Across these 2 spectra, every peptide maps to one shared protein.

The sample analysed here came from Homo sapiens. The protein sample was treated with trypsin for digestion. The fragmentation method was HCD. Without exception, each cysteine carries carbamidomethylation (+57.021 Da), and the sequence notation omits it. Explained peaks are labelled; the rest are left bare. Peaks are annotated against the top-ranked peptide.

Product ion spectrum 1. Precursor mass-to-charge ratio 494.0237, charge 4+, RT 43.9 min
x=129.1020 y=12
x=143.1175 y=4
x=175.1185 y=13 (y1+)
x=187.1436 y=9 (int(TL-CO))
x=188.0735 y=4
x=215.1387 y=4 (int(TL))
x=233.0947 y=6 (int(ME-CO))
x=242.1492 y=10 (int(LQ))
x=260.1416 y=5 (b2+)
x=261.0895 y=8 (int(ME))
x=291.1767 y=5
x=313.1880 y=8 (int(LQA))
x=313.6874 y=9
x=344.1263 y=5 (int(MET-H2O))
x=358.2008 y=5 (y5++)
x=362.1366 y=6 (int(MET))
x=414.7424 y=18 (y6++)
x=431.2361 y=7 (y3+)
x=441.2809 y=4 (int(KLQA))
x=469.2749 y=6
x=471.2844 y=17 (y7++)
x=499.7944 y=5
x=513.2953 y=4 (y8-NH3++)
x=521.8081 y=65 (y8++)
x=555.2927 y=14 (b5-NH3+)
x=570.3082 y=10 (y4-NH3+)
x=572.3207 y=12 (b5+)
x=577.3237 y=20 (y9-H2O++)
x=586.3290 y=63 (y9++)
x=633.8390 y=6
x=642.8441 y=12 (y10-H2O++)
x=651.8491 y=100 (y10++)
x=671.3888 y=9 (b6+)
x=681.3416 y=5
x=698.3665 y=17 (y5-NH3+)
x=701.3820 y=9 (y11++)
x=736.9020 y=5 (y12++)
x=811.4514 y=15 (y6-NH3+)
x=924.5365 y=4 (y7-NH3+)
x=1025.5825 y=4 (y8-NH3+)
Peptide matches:
1. MKLQAVMETLLQRQQR | very strong, 99%

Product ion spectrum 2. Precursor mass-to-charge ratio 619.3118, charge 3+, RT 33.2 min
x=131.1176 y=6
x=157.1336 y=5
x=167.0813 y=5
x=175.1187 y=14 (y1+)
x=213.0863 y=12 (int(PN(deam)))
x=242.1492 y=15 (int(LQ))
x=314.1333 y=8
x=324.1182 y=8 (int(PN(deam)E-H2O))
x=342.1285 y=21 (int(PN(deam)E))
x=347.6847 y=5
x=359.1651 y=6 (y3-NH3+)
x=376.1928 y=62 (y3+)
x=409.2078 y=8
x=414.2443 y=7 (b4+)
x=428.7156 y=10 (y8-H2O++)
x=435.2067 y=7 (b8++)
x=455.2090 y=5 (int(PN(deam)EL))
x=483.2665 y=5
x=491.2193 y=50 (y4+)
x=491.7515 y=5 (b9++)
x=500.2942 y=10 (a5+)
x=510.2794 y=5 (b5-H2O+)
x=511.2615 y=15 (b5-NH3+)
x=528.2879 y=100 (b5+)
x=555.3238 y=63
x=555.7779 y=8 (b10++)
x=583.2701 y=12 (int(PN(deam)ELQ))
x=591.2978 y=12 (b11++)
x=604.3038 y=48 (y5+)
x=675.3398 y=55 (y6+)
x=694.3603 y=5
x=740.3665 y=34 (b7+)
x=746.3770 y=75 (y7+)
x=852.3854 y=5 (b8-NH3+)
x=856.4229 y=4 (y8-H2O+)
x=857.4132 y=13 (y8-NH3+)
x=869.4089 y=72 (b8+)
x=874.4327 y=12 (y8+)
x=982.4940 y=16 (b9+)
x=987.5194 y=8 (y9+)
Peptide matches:
1. RGLSNPN(deam)ELQAAIDSNR | very strong, 99%

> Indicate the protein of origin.
AT-rich interactive domain-containing protein 3A (ARID3A, Q99856).

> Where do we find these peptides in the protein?
MKLQAVMETLLQRQQR (1-16), RGLSNPNELQAAIDSNR (330-346).

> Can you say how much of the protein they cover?
33 of 593 residues (6%).